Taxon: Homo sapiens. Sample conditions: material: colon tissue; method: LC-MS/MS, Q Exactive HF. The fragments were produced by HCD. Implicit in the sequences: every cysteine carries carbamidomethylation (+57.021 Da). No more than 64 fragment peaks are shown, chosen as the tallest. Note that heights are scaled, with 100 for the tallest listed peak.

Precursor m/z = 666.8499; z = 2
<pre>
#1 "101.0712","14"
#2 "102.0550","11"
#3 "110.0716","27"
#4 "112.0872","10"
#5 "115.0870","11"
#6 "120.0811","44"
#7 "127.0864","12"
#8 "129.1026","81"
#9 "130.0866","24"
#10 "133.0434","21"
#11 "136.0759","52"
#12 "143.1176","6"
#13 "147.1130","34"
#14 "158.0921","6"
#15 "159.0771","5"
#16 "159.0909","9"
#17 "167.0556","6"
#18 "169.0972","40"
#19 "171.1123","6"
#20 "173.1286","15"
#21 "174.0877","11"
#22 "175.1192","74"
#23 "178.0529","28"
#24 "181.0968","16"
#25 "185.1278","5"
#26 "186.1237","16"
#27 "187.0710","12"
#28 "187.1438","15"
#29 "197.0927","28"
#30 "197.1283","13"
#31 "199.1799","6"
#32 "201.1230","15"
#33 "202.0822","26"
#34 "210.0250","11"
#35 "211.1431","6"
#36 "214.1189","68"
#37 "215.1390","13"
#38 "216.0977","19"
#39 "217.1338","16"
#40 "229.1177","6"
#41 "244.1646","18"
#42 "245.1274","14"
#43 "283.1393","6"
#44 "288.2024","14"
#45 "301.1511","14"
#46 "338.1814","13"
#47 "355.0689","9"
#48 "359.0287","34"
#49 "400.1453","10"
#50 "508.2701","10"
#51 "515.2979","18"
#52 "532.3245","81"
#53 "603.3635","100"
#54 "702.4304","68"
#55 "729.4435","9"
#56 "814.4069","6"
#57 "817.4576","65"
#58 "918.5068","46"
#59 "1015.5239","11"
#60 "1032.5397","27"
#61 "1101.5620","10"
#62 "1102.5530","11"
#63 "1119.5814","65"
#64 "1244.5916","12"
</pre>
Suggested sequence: VNSNTDVAPFLR [confident, 99%]
Monoisotopic mass: 1331.6834 Da; Explained intensity: 62%; Protein: Probable ATP-dependent RNA helicase DDX27 (DDX27, Q96GQ7); Protein's organism: Homo sapiens; Residues the ladder does not order: V1-N2, P9-F10
Interpreted peaks:
ion	m/z
y5	603.3635
y4	532.3245
y1	175.1192
b2	214.1189
y6	702.4304
y10	1119.5814
y7	817.4576
y8	918.5068
F immonium	120.0811
int. AP	169.0972
b2-NH3	197.0927
y9	1032.5397
int. NS	202.0822
int. NT	216.0977
y4-NH3	515.2979
int. PF-CO	217.1338
a2	186.1237
b3	301.1511
int. PF	245.1274
y2	288.2024
y9-NH3	1015.5239
y10-NH3	1102.5530
int. NS-CO	174.0877
y10-H2O	1101.5620
y9-NH3++	508.2701
R-NH3 immonium	112.0872
b3-H2O	283.1393
y1-NH3	158.0921
int. VA	171.1123
int. VA-CO	143.1176